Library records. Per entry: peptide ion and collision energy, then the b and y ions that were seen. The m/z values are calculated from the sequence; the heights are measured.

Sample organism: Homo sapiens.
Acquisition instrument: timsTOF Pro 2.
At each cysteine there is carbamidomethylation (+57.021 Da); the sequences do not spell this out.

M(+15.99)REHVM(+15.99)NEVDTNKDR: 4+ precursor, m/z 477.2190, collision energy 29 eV
<pre>
290.146|30.9 [y2]
408.678|30.9 [b6++]
418.241|42.4 [y3]
488.738|45.5 [y8++]
530.221|32.1 [b8++]
532.284|33.9 [y4]
570.245|30.9 [b4]
579.755|100.0 [b9++]
619.278|46.7 [y10++]
633.331|43.0 [y5]
637.269|54.0 [b10++]
669.314|30.9 [b5]
748.358|50.3 [y6]
</pre>

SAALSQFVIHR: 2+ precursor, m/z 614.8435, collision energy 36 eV
<pre>
230.114|19.2 [b3]
312.178|21.4 [y2]
425.262|18.9 [y3]
430.230|23.0 [b5]
524.330|14.5 [y4]
558.288|15.1 [b6]
671.399|20.2 [y5]
705.357|15.8 [b7]
799.457|38.8 [y6]
804.425|19.6 [b8]
886.489|100.0 [y7]
999.573|12.3 [y8]
1054.568|30.0 [b10]
1070.611|17.7 [y9]
</pre>

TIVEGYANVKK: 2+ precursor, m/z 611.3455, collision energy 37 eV
<pre>
488.319|39.0 [y4]
559.356|57.1 [y5]
722.420|11.7 [y6]
779.441|14.3 [y7]
908.484|100.0 [y8]
1007.552|11.7 [y9]
1120.636|77.9 [y10]
</pre>